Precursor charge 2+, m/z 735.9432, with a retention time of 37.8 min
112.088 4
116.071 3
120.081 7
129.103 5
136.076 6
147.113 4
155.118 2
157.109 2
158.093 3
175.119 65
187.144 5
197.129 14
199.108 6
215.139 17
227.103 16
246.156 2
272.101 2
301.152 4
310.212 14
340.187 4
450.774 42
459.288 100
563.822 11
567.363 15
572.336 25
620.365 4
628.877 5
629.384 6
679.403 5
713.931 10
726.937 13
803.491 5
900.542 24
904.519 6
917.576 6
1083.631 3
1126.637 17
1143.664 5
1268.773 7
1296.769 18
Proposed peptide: LTLPEPPRPPVVR
Probability: 99%
Next best: none
Modified residues: none | Precursor error: +0.0 ppm | Bonds covered: 6 of 12 | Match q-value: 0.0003 | From protein: Lipoprotein (MXAN_4966, Q1D2K1) | Observed mass: 1469.872 Da | Order not fixed by the main ion series: P4-E5, P6-R8, P9-V12
Fragment assignments:
112.088 4 immonium R-NH3
116.071 3 ?
120.081 7 ?
129.103 5 ?
136.076 6 ?
147.113 4 ?
155.118 2 ?
157.109 2 y1-H2O
158.093 3 y1-NH3
175.119 65 y1
187.144 5 a2
197.129 14 b2-H2O
199.108 6 int. PE-CO
215.139 17 b2
227.103 16 int. PE
246.156 2 ?
272.101 2 ?
301.152 4 ?
310.212 14 b3-H2O
340.187 4 int. LPE
450.774 42 y8-NH3++
459.288 100 y8++
563.822 11 y10-NH3++
567.363 15 y5
572.336 25 y10++
620.365 4 y11-NH3++
628.877 5 y11++
629.384 6 y11++ isotope
679.403 5 y12++
713.931 10 ?
726.937 13 prec-H2O++
803.491 5 y7-NH3
900.542 24 y8-NH3
904.519 6 b8
917.576 6 y8
1083.631 3 ?
1126.637 17 y10-NH3
1143.664 5 y10
1268.773 7 a12
1296.769 18 b12

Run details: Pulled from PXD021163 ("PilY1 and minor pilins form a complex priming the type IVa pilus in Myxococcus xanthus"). The sample is from Myxococcus xanthus DK 1622. The sample: strain: DK1622 derivative. The peptides come from proteins digested with trypsin. Instrument for these spectra: Q Exactive.